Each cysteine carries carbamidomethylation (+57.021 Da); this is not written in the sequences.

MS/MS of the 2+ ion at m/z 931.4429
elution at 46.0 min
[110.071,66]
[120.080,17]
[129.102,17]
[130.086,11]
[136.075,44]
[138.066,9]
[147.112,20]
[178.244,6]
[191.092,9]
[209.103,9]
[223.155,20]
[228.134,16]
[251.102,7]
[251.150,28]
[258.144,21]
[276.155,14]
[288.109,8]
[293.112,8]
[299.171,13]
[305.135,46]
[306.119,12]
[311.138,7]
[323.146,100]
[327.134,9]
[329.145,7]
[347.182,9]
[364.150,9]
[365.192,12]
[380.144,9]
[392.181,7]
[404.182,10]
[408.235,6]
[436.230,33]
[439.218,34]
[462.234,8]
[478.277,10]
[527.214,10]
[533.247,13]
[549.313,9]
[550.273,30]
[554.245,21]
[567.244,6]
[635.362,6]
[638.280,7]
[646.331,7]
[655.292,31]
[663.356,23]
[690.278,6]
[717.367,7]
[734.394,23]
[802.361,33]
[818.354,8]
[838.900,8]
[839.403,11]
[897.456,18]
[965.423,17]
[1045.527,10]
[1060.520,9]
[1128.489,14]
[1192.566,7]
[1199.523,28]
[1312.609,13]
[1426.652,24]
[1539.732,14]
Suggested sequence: no peptide assigned

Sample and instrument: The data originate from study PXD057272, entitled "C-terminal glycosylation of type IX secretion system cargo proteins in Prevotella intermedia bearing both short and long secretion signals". The biological material was derived from Prevotella intermedia ATCC 25611 = DSM 20706. The protease here was trypsin. Acquisition was done on Orbitrap Fusion Lumos.